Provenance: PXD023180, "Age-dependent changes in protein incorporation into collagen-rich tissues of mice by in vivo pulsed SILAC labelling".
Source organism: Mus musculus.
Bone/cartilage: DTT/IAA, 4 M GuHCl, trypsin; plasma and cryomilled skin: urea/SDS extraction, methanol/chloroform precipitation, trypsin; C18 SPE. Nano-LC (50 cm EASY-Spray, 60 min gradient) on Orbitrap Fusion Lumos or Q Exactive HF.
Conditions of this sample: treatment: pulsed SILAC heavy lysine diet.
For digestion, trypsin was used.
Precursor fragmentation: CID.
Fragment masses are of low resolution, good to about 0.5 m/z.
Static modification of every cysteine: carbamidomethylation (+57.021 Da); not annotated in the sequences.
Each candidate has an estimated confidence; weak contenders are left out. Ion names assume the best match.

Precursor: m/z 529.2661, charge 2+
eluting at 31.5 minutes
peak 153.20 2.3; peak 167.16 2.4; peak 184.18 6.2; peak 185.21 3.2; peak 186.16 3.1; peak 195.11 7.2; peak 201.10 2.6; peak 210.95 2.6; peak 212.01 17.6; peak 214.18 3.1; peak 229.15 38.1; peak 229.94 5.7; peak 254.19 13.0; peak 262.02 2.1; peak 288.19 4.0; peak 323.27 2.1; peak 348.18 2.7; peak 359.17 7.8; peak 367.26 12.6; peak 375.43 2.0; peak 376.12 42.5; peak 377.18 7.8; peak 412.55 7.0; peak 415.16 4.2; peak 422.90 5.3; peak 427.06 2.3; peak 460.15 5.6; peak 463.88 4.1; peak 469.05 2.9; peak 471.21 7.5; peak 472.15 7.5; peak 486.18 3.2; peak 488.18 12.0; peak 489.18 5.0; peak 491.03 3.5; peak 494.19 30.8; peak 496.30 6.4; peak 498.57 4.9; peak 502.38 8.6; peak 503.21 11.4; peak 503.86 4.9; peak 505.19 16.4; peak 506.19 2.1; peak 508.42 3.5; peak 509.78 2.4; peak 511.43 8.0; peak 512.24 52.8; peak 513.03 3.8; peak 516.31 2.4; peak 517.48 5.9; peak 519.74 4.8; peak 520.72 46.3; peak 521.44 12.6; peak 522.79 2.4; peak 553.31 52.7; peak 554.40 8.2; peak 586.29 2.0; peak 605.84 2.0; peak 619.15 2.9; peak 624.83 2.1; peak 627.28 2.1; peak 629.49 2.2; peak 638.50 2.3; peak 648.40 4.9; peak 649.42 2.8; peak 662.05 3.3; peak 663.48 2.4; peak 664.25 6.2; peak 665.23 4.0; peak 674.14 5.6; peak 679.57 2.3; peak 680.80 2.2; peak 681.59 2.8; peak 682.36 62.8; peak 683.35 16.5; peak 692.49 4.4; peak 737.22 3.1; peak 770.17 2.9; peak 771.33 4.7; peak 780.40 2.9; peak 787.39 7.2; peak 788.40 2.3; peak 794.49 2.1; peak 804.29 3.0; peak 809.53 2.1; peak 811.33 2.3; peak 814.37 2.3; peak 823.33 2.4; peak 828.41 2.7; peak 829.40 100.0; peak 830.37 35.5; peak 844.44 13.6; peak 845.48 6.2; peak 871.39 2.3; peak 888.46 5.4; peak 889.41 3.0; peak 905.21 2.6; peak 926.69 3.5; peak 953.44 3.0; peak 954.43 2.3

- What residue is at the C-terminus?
  K (lysine).

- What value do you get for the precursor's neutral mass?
  Subtract 1.00728 from the m/z and multiply the result by 2: 1056.518 Da.

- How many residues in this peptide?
  A total of 9 residues.

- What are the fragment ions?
  153.20 y1
254.19 y2
367.26 y3
496.30 y4
553.31 y5
682.36 y6
829.40 y7
229.15 b2
376.12 b3
505.19 b4
804.29 b7
212.01 b2-17
359.17 b3-17
488.18 b4-17
787.39 b7-17
888.46 b8-17
201.10 a2
348.18 a3
520.72 precursor-18(2+)
377.18 b3 M+1
489.18 b4-17 M+1
506.19 b4 M+1
554.40 y5 M+1
683.35 y6 M+1
788.40 b7-17 M+1
830.37 y7 M+1
889.41 b8-17 M+1

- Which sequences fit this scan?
  NNFEGEITK(+6.02)
Certainty: high
Competing matches: none found

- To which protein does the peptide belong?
  Protein disulfide-isomerase (P4hb, P09103), residues 216 to 224.